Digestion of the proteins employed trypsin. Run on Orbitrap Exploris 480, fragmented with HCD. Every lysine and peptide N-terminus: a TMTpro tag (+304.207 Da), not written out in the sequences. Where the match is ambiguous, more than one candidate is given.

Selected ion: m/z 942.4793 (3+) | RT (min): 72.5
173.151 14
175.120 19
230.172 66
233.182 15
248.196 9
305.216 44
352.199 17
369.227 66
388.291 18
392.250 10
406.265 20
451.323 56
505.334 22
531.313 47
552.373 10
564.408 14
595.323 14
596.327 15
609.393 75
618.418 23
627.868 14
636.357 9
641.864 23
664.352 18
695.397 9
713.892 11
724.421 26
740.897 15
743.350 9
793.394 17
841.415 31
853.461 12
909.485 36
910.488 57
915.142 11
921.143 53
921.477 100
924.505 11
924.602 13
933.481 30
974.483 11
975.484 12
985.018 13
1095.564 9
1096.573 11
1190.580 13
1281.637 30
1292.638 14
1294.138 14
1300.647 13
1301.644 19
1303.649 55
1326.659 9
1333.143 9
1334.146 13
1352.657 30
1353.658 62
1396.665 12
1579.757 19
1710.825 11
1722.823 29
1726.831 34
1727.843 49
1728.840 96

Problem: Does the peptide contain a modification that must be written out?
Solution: Yes, this peptide has oxidation on M7.

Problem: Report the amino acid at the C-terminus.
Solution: Lysine (K)

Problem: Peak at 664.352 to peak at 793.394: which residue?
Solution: The gap comes to 129.042. The residue that fits is glutamate (E), residue mass 129.043.

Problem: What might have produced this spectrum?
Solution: TEEEGKM[Oxidation]DGEGNAEDGTK
Estimated probability: 99%
Other possibilities: none found

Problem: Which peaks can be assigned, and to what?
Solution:
305.22	cleaved tag
406.27	b(1)
451.32	y(1)
552.37	y(2)
609.39	y(3)
636.36	a(3)
641.86	b(6)(2+)
664.35	b(3)
724.42	y(4)
793.39	b(4)
853.46	y(5)
921.14	p-64(3+)
921.48	p-64(3+) iso1
924.51	y(6)
1095.56	y(8)
1096.57	y(8) iso1
1281.64	y(10)
1396.67	y(11)

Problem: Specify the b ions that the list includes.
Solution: b1, b3, b4 and b6.

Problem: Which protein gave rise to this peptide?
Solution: Sodium channel regulatory subunit beta-2 (Scn2b, Q56A07), residues 198 to 215.

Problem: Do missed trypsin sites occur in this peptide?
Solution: Number missed: 1, directly after K6.